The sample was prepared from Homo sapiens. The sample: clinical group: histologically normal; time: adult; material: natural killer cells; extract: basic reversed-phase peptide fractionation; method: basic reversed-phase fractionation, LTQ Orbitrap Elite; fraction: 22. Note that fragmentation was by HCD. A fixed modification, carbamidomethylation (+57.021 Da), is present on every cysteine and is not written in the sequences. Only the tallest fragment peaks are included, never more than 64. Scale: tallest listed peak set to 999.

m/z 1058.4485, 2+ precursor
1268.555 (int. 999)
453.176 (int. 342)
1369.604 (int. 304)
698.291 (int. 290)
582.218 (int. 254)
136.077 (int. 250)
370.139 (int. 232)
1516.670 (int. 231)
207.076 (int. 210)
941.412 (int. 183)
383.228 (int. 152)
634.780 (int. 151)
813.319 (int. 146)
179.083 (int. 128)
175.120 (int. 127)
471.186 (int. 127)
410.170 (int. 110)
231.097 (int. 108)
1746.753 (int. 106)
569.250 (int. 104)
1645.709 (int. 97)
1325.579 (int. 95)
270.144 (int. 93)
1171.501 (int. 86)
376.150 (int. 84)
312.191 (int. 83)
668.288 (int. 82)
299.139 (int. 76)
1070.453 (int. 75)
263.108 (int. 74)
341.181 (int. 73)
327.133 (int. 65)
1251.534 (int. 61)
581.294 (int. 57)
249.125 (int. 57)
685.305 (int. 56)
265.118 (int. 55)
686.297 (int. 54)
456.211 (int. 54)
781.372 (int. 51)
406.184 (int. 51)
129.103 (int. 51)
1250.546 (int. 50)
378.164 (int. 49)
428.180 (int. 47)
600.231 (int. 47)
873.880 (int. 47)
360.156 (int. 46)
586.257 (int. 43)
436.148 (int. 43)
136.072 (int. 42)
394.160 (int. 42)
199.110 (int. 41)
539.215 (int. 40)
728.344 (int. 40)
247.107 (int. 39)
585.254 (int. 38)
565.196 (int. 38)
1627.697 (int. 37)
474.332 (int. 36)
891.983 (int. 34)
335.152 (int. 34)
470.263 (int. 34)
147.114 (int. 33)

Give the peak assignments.
y1	175.120
y2	335.152
y3	406.184
y4	569.250
y5	698.291
y6	813.319
y7	941.412
y8	1070.453
y9	1171.501
y9++	586.257
y10	1268.555
y10++	634.780
y11	1369.604
y11++	685.305
y12	1516.670
y13	1645.709
y14	1746.753
y14++	873.880
b1	207.076
b2	370.139
b3	471.186
b4	600.231
y10-H2O	1250.546
y10-NH3	1251.534
y13-H2O	1627.697
b3-H2O	453.176
b4-H2O	582.218
a1	179.083
internal-TE	231.097
internal-YT-H2O	247.107
internal-YT	265.118
internal-TEF-H2O	360.156
internal-YTE-H2O	376.150
internal-TEF	378.164
internal-YTE	394.160
immonium Y	136.077

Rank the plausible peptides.
1. (+43.01)-YYTEFTPTEKDEYACR, 99%

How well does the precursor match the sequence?
Error in ppm: -3.2 (calculated m/z 1058.4518).

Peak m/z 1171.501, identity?
m/z 1171.501: y9, the last 9 residues (TEKDEYACR), charge 1+.